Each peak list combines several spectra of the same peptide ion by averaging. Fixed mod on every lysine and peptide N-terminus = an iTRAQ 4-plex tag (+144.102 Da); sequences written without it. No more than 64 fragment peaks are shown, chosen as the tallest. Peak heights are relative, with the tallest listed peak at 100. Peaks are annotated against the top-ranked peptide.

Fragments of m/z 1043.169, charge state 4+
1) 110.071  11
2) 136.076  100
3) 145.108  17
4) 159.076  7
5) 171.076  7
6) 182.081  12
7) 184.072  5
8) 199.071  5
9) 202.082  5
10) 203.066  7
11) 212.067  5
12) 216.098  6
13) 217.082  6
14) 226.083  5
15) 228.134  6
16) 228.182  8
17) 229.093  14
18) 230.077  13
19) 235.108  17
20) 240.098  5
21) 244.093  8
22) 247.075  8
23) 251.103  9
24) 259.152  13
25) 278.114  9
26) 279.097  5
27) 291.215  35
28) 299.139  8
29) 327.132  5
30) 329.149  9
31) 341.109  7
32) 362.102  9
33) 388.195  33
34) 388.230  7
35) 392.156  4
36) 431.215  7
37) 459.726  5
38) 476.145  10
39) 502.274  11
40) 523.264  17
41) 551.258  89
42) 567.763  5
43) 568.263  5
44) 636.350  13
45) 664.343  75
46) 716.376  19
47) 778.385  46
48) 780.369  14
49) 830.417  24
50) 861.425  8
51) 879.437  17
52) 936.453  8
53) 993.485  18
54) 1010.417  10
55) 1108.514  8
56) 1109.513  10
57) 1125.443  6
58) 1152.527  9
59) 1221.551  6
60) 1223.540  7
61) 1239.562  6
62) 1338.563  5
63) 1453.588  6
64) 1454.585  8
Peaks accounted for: 136.076 -> immonium Y, 145.108 -> tag ion, 159.076 -> internal-TG, 182.081 -> y1, 199.071 -> internal-TD-H2O, 202.082 -> internal-ND-CO, 203.066 -> internal-DS, 216.098 -> internal-NT, 217.082 -> internal-TD, 226.083 -> internal-EN-H2O, 228.134 -> internal-IN, 229.093 -> internal-NN, 230.077 -> internal-ND, 244.093 -> internal-EN, 247.075 -> internal-DM, 251.103 -> internal-DY-CO, 259.152 -> b1, 278.114 -> internal-YN, 279.097 -> internal-DY, 299.139 -> internal-YY-CO, 327.132 -> internal-YY, 329.149 -> y2, 362.102 -> internal-DMD, 388.195 -> b2, 388.230 -> internal-KD, 392.156 -> internal-YNN, 476.145 -> internal-NDMD, 502.274 -> internal-NKD, 523.264 -> a3, 551.258 -> b3, 636.350 -> a4, 664.343 -> b4, 716.376 -> y4, 778.385 -> b5, 830.417 -> y5, 861.425 -> b6-H2O, 879.437 -> b6, 936.453 -> b7, 993.485 -> y6, 1108.514 -> y7, 1109.513 -> y7 13C, 1152.527 -> b9, 1221.551 -> b10-H2O, 1223.540 -> y8, 1239.562 -> b10, 1338.563 -> y9, 1453.588 -> y10, 1454.585 -> y10 13C
Peptide candidates:
  NEYINTGTDSSTENDMDYYNNMDDDDYNKDFY, probability 99%
Theoretical neutral mass: 4168.6466 Da
Intensity explained: 83%
Bonds covered: 18 of 31
Order not fixed by the main ion series: T8-D9, S11-M22, K29-D30

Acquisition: The sample was sourced from Plasmodium falciparum. The method of fragmentation was HCD.